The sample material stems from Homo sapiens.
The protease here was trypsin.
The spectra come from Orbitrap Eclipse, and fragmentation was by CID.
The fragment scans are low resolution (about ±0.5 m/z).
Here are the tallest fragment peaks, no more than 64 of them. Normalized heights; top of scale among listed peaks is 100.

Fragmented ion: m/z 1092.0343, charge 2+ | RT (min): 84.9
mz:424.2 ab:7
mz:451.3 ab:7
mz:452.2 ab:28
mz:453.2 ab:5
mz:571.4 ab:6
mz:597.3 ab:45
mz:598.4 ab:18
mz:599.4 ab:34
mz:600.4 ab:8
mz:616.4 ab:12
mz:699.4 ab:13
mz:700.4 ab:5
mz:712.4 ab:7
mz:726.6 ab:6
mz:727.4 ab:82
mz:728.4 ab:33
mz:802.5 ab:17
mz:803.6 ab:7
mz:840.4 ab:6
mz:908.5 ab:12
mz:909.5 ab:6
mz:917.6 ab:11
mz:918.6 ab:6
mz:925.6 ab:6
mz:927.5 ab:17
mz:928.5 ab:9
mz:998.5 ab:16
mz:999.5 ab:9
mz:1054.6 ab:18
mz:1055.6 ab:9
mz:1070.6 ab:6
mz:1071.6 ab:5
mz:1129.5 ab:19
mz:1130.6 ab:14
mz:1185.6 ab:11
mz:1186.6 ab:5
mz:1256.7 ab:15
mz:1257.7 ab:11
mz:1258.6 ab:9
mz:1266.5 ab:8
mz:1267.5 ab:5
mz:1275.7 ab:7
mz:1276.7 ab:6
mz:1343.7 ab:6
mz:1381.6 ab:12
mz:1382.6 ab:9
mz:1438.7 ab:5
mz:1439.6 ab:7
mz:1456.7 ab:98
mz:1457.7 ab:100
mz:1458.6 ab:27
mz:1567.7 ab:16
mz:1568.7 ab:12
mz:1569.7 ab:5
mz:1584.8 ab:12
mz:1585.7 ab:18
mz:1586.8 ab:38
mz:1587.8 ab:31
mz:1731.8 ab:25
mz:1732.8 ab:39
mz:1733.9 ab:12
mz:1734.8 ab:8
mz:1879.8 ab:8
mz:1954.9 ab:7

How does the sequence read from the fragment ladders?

The neutral mass of the precursor (m/z 1092.0343, 2+) is 2182.054 Da.

Starting from water plus a proton (19.018), the y series reads from the C-terminus:
y ion 597.3: +578.3 = a gap, not read here
y ion 712.4: +115.1 = D
y ion 840.4: +128.0 = Q
y ion 927.5: +87.1 = S
y ion 998.5: +71.0 = A
y ion 1129.5: +131.0 = M
y ion 1258.6: +129.1 = E
y ion 1456.7: +198.1 = tentatively P + T, or V + V, order unknown
y ion 1584.8: +128.1 = Q
y ion 1731.8: +147.0 = F
Subtracting the last y ion from MH+: 451.3 = F with the terminal +304.21

b ladder from the N-terminus, baseline proton = 1.007:
b1 452.2: +451.2 = F with the terminal +304.21
b2 599.4: +147.2 = F
b3 727.4: +128.0 = Q
b5 925.6: +198.2 = tentatively P + T, or V + V, order unknown
b6 1054.6: +129.0 = E
b7 1185.6: +131.0 = M
b8 1256.7: +71.1 = A
b9 1343.7: +87.0 = S
b11 1586.8: +243.1 = tentatively D + Q, or E + N, or G + W, or R + S, order unknown
b12 1733.9: +147.1 = F
The gap from the last b ion to the whole peptide (MH+, less water) is 431.2, which corresponds to a gap, not read here

Sequence with mass gaps: (+304.21)-FFQ[gap 198.2]EMASQDF[gap 431.2].

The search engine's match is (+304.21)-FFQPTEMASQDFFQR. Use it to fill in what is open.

PT accounts for the 198.2 gap (calc. 198.100).
FQR accounts for the 431.2 gap (calc. 431.228).
Total: 2182.048 Da calculated, 2182.054 Da from the precursor.

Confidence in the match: high, 99%
Ion assignments:
* 1457.7 = y12 13C
* 1456.7 = y12
* 727.4 = b3
* 597.3 = y4
* 1586.8 = b11
* 599.4 = b2
* 728.4 = b3 13C
* 1587.8 = b11 13C
* 452.2 = b1
* 1731.8 = y14
* 1129.5 = y9
* 1054.6 = b6
* 598.4 = y4 13C
* 927.5 = y7
* 1567.7 = y13-NH3
* 998.5 = y8
* 1256.7 = b8
* 1130.6 = y9 13C
* 699.4 = a3
* 1584.8 = y13
* 908.5 = b5-NH3
* 1733.9 = b12
* 1257.7 = b8 13C
* 1185.6 = b7
* 1258.6 = y10
* 999.5 = y8 13C
* 1055.6 = b6 13C
* 928.5 = y7 13C
* 600.4 = b2 13C
* 1734.8 = b12 13C
* 1439.6 = y12-NH3
* 424.2 = a1
* 712.4 = y5
* 1343.7 = b9
* 571.4 = a2
* 840.4 = y6
* 925.6 = b5
* 1186.6 = b7 13C
* 1438.7 = y12-H2O
* 453.2 = b1 13C